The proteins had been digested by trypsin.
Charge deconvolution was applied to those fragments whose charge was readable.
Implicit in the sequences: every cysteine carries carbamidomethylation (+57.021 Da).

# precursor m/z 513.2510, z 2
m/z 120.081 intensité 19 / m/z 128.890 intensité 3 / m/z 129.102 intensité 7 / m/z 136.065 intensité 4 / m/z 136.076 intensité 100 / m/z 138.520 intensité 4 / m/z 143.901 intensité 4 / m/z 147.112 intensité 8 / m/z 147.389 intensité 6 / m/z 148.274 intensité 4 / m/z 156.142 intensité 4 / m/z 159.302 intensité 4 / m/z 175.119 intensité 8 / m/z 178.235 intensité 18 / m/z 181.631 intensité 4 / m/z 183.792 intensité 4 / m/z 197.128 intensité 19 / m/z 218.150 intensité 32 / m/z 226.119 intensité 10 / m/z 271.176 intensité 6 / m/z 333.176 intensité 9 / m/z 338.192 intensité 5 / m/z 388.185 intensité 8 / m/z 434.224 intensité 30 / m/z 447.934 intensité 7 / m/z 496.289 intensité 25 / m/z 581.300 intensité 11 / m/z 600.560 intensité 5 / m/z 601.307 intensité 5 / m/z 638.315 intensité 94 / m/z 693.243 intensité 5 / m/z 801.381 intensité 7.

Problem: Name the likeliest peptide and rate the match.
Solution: [-17.0265]-QLYGFTDAK (secure, 99%)

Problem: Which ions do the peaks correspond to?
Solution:
120.081,immonium F
129.102,y1-H2O
136.076,immonium Y
147.112,y1
197.128,a2
218.150,y2
333.176,y3
388.185,b3
434.224,y4
581.300,y5
638.315,y6
801.381,y7

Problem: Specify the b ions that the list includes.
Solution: b3.

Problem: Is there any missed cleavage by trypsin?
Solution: None.